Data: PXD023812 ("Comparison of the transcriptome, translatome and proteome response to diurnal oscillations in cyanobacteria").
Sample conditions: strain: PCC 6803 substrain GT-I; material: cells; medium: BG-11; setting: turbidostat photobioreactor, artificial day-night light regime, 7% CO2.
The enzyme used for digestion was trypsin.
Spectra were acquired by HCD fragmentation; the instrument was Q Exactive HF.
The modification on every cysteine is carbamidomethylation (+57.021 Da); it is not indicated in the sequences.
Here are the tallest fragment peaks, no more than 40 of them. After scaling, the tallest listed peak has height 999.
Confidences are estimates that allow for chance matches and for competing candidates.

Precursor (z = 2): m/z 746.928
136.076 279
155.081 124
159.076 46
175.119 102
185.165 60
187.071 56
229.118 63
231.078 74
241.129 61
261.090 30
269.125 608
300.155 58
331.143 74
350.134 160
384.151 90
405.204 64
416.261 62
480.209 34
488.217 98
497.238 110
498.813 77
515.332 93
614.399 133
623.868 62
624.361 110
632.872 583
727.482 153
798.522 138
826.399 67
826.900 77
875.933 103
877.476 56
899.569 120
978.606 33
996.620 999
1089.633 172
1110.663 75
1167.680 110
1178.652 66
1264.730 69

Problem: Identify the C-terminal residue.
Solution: R, that is, arginine.

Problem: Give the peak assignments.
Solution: 155.081 is internal PG | 175.119 is y1 | 229.118 is b2 | 269.125 is internal PGN | 384.151 is internal DPGN | 416.261 is y3 | 480.209 is b5-NH3 | 497.238 is b5 | 498.813 is y9²⁺ | 515.332 is y4 | 614.399 is y5 | 623.868 is y12-H2O²⁺ | 624.361 is y12-NH3²⁺ | 632.872 is y12²⁺ | 727.482 is y6 | 798.522 is y7 | 899.569 is y8 | 978.606 is y9-H2O | 996.620 is y9 | 1110.663 is y10 | 1167.680 is y11 | 1264.730 is y12

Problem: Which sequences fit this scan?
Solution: IDPGNPTALVVLQR
Confidence: confident, 99%
Other candidates: none close

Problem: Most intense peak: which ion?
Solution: The signal at m/z 996.620 is annotated y9: the last 9 residues (PTALVVLQR), charge 1+.

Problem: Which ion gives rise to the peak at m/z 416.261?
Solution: At m/z 416.261: y3, corresponding to the last 3 residues (LQR), charge 1+.

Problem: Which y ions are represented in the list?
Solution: y1, y3, y4, y5, y6, y7, y8, y9, y10, y11 and y12.